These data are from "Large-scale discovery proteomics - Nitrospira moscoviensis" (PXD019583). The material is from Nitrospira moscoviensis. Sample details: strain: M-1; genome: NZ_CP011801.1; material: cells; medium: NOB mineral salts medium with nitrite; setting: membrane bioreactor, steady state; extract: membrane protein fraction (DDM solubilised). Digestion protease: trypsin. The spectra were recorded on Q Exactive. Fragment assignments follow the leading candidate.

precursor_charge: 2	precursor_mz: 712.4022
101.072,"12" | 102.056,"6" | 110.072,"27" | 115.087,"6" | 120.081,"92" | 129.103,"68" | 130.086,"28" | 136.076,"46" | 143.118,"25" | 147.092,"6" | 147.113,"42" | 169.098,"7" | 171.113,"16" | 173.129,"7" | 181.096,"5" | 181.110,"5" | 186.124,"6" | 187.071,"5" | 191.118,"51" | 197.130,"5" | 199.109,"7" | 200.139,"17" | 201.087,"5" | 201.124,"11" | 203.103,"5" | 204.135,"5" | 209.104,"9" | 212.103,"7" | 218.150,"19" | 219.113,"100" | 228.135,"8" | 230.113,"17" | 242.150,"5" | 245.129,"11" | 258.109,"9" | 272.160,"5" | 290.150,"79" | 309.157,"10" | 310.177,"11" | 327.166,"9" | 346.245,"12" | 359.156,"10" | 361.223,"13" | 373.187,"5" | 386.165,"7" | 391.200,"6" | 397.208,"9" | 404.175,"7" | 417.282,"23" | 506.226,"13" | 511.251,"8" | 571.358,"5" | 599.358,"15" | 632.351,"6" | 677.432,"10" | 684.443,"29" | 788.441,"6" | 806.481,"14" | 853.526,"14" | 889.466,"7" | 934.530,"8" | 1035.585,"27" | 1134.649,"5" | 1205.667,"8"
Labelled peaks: 101.072 [immonium Q] | 102.056 [immonium E] | 120.081 [immonium F] | 129.103 [y1-H2O+] | 130.086 [y1-NH3+] | 143.118 [int AV-CO] | 147.113 [y1+] | 171.113 [int AV] | 191.118 [a2+] | 200.139 [y2-H2O+] | 201.124 [y2-NH3+] | 212.103 [int TQ-H2O] | 218.150 [y2+] | 219.113 [b2+] | 230.113 [int TQ] | 242.150 [int AAV] | 258.109 [int QE] | 272.160 [int AVT] | 290.150 [b3+] | 346.245 [y3+] | 359.156 [int TQE] | 417.282 [y4+] | 506.226 [int TQEF] | 677.432 [y6+] | 806.481 [y7+] | 934.530 [y8+] | 1035.585 [y9+] | 1134.649 [y10+]
Likeliest peptide: FAAVTQEFIAKAK
Reliability: 99%
PTMs: none; Precursor mass error: +1.9 ppm; Intensity explained: 67%; Cleavages seen: 10 of 12; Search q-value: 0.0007; Protein match: Multidrug efflux system protein (NITMOv2_0025, A0A0K2G6J6); Species: Nitrospira moscoviensis; Residues the ladder does not order: F1-A2, F8-I9